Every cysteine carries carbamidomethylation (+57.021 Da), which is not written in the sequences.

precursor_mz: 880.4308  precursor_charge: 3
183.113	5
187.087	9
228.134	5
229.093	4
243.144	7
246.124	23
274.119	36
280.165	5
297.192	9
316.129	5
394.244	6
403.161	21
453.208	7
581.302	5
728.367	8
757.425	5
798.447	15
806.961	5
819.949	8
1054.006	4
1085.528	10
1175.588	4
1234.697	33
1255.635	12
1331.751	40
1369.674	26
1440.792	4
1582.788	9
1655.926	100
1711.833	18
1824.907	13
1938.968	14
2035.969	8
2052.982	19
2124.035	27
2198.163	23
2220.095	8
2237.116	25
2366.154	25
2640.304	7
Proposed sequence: SWELANNIENVNGIDEIFKYDR
Confidence in the match: very strong, 99%
Mods: none; Elemental formula: C117H175N31O39; Calculated mass: 2638.2663 Da; Backbone bonds with an ion: 15 of 21; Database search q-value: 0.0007; Species: Nematostella vectensis; Precursor neutral mass: 2638.271 Da; Order not shown by the fragments: S1-W2, N10-V11, G13-I14, D15-I17, D21-R22
Annotated peaks:
183.113	5 ?
187.087	9 ?
228.134	5 internal NI
229.093	4 internal NN
243.144	7 ?
246.124	23 a2
274.119	36 b2
280.165	5 ?
297.192	9 ?
316.129	5 internal WE
394.244	6 ?
403.161	21 b3
453.208	7 y3
581.302	5 y4
728.367	8 y5
757.425	5 ?
798.447	15 ?
806.961	5 ?
819.949	8 ?
1054.006	4 y18-17^2+
1085.528	10 y8
1175.588	4 b20^2+
1234.697	33 ?
1255.635	12 y10
1331.751	40 ?
1369.674	26 y11
1440.792	4 ?
1582.788	9 y13
1655.926	100 ?
1711.833	18 y14
1824.907	13 y15
1938.968	14 y16
2035.969	8 y17-17
2052.982	19 y17
2124.035	27 y18
2198.163	23 ?
2220.095	8 y19-17
2237.116	25 y19
2366.154	25 y20
2640.304	7 ?

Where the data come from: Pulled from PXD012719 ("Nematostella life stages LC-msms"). Species sampled: Nematostella vectensis. The sample was digested using trypsin. The data come from Q Exactive. These are deconvoluted peaks, so an ion of higher charge, the precursor included, can appear at its 1+ m/z.